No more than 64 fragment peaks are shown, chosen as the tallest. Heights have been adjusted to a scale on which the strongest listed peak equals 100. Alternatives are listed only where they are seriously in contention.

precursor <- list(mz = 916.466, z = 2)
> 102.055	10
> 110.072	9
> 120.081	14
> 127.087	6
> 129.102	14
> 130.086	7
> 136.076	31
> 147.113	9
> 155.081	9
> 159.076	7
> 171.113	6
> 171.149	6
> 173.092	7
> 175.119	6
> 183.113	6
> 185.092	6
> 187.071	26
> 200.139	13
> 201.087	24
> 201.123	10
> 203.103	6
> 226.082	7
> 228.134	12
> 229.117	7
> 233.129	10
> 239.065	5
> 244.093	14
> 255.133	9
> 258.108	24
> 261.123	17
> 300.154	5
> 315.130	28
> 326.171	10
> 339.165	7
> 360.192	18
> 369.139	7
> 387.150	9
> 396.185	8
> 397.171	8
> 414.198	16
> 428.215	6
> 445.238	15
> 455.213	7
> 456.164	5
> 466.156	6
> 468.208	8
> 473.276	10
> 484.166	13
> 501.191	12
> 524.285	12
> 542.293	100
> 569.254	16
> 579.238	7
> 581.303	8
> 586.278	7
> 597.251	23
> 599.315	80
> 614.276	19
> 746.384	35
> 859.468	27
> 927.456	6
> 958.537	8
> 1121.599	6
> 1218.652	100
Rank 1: GEAENIPYVLFGPPGSGK
Reliability: 99%
Also possible: -
Modified residues: none
Cleavages seen: 13 of 17
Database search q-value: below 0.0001
Measured neutral mass: 1830.917 Da
Residues the ladder does not order: G1-E2, P14-G17
Fragment ions: 102.055 -> immonium E, 120.081 -> immonium F, 127.087 -> int GP-CO, 129.102 -> y1-H2O, 130.086 -> y1-NH3, 136.076 -> immonium Y, 147.113 -> y1, 155.081 -> int GP, 159.076 -> a2, 173.092 -> int EA-CO, 187.071 -> b2, 200.139 -> int NI-CO, 201.087 -> int EA, 226.082 -> int EN-H2O, 228.134 -> int NI, 233.129 -> int PY-CO, 244.093 -> int EN, 258.108 -> b3, 261.123 -> int PY, 315.130 -> int AEN, 339.165 -> int PPGS, 360.192 -> int PYV, 369.139 -> b4-H2O, 387.150 -> b4, 396.185 -> int PPGSG, 428.215 -> y5-NH3, 445.238 -> y5, 473.276 -> int IPYV, 484.166 -> b5-NH3, 501.191 -> b5, 524.285 -> y6-H2O, 542.293 -> y6, 581.303 -> y7-H2O, 597.251 -> b6-NH3, 599.315 -> y7, 614.276 -> b6, 746.384 -> y8, 859.468 -> y9, 958.537 -> y10, 1121.599 -> y11, 1218.652 -> y12

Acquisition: Sample species: Drosophila melanogaster. The digesting enzyme was trypsin. Peptides were fragmented with HCD and the spectra were recorded on Q Exactive.